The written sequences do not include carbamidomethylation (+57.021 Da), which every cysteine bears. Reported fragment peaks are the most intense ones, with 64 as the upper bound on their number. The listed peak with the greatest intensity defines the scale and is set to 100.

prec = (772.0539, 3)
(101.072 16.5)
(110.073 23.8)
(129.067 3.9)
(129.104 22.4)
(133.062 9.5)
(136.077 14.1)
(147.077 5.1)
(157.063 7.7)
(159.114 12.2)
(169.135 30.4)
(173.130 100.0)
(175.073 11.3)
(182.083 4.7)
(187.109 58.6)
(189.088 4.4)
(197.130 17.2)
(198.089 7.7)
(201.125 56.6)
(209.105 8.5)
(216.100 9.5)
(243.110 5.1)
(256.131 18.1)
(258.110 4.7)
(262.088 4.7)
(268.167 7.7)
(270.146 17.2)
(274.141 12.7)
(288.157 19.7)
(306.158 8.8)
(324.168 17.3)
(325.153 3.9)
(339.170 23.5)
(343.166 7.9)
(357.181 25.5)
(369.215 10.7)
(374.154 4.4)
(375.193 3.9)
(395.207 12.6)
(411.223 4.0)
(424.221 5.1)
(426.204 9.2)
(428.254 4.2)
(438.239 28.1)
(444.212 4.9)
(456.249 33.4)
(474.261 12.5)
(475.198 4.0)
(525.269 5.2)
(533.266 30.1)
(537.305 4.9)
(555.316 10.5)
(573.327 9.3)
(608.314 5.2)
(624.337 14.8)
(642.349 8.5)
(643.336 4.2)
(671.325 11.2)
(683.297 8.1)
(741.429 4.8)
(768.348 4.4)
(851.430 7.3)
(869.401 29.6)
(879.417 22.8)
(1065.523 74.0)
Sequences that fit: {"SLSSVVSVTSSSQPVTCNVAHPA": "99%"}
Modified residues: only the fixed ones; Formula: C96H160N28O36S; Calculated monoisotopic mass: 2313.1271 Da; Precursor error: +5.5 ppm; Matched intensity: 75%; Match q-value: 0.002; Precursor neutral mass: 2313.140 Da; Peptide ends: one end was not made by the enzyme; Stretches of unproven order: S1-L2, S7-Q13, P14-V15, N18-V19, P22-A23
Interpreted peaks: a2 at 173.130, y10 at 1065.523, y2 at 187.109, b2 at 201.125, b5-H2O at 456.249, PV-CO internal at 169.135, y10²⁺ at 533.266, y8 at 869.401, b4-H2O at 357.181, immonium H at 110.073, b3 at 288.157, SSV-H2O internal at 256.131, y3 at 324.168, b3-H2O at 270.146, PV internal at 197.130, immonium Q at 101.072, SSV internal at 274.141, y4 at 395.207, b5 at 474.261, SS internal at 175.073, PVTCNV internal at 671.325, b6-H2O at 555.316, SQ internal at 216.100, b6 at 573.327, y8-H2O²⁺ at 426.204, y3-H2O at 306.158, AH internal at 209.105, b7-H2O at 642.349, SQ-H2O internal at 198.089, SS-H2O internal at 157.063, y6 at 608.314, SS-CO internal at 147.077, b8-H2O at 741.429, TC internal at 262.088, CNV internal at 374.154, y7 at 768.348, TS internal at 189.088, VTCN internal at 475.198, b4 at 375.193

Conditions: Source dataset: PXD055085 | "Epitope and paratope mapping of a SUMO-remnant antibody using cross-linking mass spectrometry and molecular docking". Sampled organism(s): Oryctolagus sp. 'Rabbit_OD'. Sample details: material: purified SUMO-remnant antibody; treatment: cross-linked with NQTGG peptide (DSS). The peptides come from proteins digested with chymotrypsin.